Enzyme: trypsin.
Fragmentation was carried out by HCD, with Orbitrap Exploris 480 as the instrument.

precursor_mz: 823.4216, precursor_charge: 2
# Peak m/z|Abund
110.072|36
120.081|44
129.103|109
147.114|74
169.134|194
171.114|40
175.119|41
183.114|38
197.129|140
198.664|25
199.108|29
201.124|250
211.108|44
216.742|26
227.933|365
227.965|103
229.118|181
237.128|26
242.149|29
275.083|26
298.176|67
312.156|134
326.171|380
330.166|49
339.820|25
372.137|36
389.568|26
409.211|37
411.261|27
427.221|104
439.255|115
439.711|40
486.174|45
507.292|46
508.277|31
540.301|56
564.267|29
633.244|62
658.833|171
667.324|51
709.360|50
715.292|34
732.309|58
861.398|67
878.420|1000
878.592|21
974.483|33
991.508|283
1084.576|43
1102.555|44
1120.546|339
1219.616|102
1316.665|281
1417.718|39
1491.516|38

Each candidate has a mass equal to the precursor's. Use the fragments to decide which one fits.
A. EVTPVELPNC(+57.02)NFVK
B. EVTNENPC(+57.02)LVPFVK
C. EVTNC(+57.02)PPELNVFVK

Pick A, EVTPVELPNC(+57.02)NFVK.

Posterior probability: 0.99
Fragment matches: y7 878.420 | internal PVE 326.171 | y9 1120.546 | y8 991.508 | y11 1316.665 | a2 201.124 | internal PV-CO 169.134 | b2 229.118 | y11++ 658.833 | internal PV 197.129 | b3-H2O 312.156 | internal PVEL 439.255 | y1-H2O 129.103 | b4 427.221 | y10 1219.616 | y1 147.114 | internal VTP 298.176 | y7-NH3 861.398 | internal PNC(+57.02)NF 633.244 | internal PNC(+57.02)NFV 732.309 | y5 667.324 | y12++ 709.360 | b3 330.166 | y4 507.292 | internal PNC(+57.02)N 486.174 | b2-H2O 211.108 | F immonium 120.081 | internal TP-CO 171.114 | y7++ 439.711 | y12 1417.718 | b4-H2O 409.211 | y8-NH3 974.483 | b5-H2O 508.277 | internal TP 199.108 | internal NC(+57.02) 275.083